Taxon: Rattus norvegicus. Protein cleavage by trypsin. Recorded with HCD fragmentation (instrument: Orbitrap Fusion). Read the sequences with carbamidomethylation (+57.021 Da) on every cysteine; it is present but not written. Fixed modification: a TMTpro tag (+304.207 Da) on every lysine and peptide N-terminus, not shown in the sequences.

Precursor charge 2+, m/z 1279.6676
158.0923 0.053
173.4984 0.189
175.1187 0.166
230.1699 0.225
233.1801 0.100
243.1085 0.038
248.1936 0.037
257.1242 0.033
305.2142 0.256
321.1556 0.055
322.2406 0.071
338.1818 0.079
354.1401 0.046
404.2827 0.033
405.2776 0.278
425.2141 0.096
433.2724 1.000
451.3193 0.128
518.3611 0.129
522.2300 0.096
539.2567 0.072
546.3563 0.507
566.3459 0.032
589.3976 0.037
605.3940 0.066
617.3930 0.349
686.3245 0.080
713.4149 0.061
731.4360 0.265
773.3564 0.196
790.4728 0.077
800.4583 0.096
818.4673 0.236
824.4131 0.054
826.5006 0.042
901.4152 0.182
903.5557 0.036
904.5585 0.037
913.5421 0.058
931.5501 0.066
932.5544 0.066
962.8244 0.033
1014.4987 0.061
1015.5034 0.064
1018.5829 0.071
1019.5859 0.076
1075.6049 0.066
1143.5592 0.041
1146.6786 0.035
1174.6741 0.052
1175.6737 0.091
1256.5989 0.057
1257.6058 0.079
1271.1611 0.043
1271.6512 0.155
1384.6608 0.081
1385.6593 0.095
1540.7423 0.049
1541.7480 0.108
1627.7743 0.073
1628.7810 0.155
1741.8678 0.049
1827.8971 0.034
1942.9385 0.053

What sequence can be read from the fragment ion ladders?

The neutral mass of the precursor (m/z 1279.6676, 2+) is 2557.321 Da.

With water plus a proton (19.018) as the starting point, the y ladder from the C-terminus reads:
y1 175.1187: +156.1009 = R
y2 338.1818: +163.0631 = Y
y3 425.2141: +87.0323 = S
y4 539.2567: +114.0426 = N
y5 686.3245: +147.0678 = F
y6 773.3564: +87.0319 = S
y7 901.4152: +128.0588 = Q
y8 1014.4987: +113.0835 = L/I
y10 1256.5989: +242.1002 = possibly N + Q
y11 1384.6608: +128.0619 = Q
y? 1540.7423: +156.0815 = possibly R, or G + V
y? 1627.7743: +87.0320 = S
y? 1827.8971: +200.1228 = possibly L/I + S, or T + V
Intact peptide (MH+) less the final y ion: 730.43 = a gap, not read here

The b-ion series, read from the N-terminus, with a start of 1.007 (one proton):
b1 433.2724: +432.2651 = Q with the terminal +304.21
b2 546.3563: +113.0839 = L/I
b3 617.3930: +71.0367 = A
b4 731.4360: +114.0430 = N
b5 818.4673: +87.0313 = S
b6 931.5501: +113.0828 = L/I
b7 1018.5829: +87.0328 = S
b8 1075.6049: +57.0220 = G
b9 1174.6741: +99.0692 = V

So far the sequence reads QLANSLSGVQ<gap 242.1002>LQSFNSYR, with masses in place of the unread parts. Any L could be I.

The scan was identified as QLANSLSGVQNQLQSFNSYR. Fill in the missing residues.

242.1002 = NQ (calculated 242.102)
Calculated mass 2557.321 Da; observed 2557.321 Da.

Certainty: 0.99
Explained peaks: 175.1187 y1 | 338.1818 y2 | 425.2141 y3 | 539.2567 y4 | 686.3245 y5 | 773.3564 y6 | 901.4152 y7 | 1014.4987 y8 | 1256.5989 y10 | 1384.6608 y11 | 1540.7423 y13 | 1627.7743 y14 | 1827.8971 y16 | 433.2724 b1 | 546.3563 b2 | 617.3930 b3 | 731.4360 b4 | 818.4673 b5 | 931.5501 b6 | 1018.5829 b7 | 1075.6049 b8 | 1174.6741 b9 | 158.0923 y1-17 | 321.1556 y2-17 | 522.2300 y4-17 | 800.4583 b5-18 | 913.5421 b6-18 | 405.2776 a1 | 518.3611 a2 | 589.3976 a3 | 790.4728 a5 | 903.5557 a6 | 1146.6786 a9 | 1271.1611 precursor-17(2+) | 243.1085 int. QN | 305.2142 cleaved tag | 904.5585 a6 isotope | 932.5544 b6 isotope | 1015.5034 y8 isotope | 1019.5859 b7 isotope | 1257.6058 y10 isotope | 1385.6593 y11 isotope